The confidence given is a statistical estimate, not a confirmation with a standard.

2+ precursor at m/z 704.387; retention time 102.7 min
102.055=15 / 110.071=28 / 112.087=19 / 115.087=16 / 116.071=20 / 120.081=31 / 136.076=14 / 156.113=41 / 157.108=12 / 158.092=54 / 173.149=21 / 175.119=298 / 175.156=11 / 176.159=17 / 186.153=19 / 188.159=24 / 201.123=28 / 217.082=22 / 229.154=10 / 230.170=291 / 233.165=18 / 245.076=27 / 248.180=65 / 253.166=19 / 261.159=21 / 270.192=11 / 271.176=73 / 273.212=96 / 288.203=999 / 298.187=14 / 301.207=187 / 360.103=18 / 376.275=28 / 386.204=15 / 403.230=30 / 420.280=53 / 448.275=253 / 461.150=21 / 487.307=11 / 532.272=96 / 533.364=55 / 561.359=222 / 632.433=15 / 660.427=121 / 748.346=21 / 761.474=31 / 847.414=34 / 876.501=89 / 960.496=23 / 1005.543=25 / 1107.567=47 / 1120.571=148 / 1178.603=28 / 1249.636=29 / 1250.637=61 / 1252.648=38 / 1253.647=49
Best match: [TMT6plex]-AFIVTDEDIR
Est. probability: 99%
Share of listed intensity explained: 86% | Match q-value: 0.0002 | Order taken from the database: none
Assignments:
102.055=15 (E immonium) / 110.071=28 (none) / 112.087=19 (R-NH3 immonium) / 115.087=16 (none) / 116.071=20 (none) / 120.081=31 (F immonium) / 136.076=14 (none) / 156.113=41 (none) / 157.108=12 (y1-H2O+) / 158.092=54 (y1-NH3+) / 173.149=21 (none) / 175.119=298 (y1+) / 175.156=11 (none) / 176.159=17 (none) / 186.153=19 (none) / 188.159=24 (none) / 201.123=28 (int VT) / 217.082=22 (int TD) / 229.154=10 (none) / 230.170=291 (intact tag) / 233.165=18 (int FI-CO) / 245.076=27 (int DE) / 248.180=65 (none) / 253.166=19 (none) / 261.159=21 (int FI) / 270.192=11 (y2-H2O+) / 271.176=73 (y2-NH3+) / 273.212=96 (a1+) / 288.203=999 (y2+) / 298.187=14 (none) / 301.207=187 (b1+) / 360.103=18 (int DED) / 376.275=28 (none) / 386.204=15 (y3-NH3+) / 403.230=30 (y3+) / 420.280=53 (a2+) / 448.275=253 (b2+) / 461.150=21 (int TDED) / 487.307=11 (none) / 532.272=96 (y4+) / 533.364=55 (a3+) / 561.359=222 (b3+) / 632.433=15 (a4+) / 660.427=121 (b4+) / 748.346=21 (y6+) / 761.474=31 (b5+) / 847.414=34 (y7+) / 876.501=89 (b6+) / 960.496=23 (y8+) / 1005.543=25 (b7+) / 1107.567=47 (y9+) / 1120.571=148 (b8+) / 1178.603=28 (none) / 1249.636=29 (none) / 1250.637=61 (none) / 1252.648=38 (none) / 1253.647=49 (none)

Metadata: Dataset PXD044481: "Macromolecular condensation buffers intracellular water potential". Taxonomy: Mus musculus. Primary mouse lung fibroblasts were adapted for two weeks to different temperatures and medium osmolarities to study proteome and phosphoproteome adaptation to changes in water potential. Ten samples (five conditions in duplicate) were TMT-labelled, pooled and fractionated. Recorded for this sample: material: primary lung fibroblasts; tmt channels: control, hypoosmotic, hyperosmotic, low temperature, high temperature (duplicates) mixed in one run. Digestion of the proteins employed trypsin. Mass spectrometer: Q Exactive. Fragmentation method: HCD.